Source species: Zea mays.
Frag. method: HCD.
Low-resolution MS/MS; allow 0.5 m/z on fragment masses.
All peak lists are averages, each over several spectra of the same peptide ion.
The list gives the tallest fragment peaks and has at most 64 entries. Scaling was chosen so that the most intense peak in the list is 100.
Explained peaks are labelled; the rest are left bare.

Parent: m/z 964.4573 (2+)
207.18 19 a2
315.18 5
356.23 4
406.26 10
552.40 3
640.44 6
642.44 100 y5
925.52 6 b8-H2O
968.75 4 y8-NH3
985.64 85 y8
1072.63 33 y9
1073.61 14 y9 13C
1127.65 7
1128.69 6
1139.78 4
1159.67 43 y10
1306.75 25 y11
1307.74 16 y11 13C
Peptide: SFEEEFSSPFVPEIQR (prob. 90%)
Modifications: none
Elemental formula: C88H126N20O29
Theoretical neutral mass: 1926.9000 Da
Matched intensity: 89%
Backbone bonds with an ion: 5 of 15
Order not fixed by the main ion series: S1-E5, P9-V11, P12-R16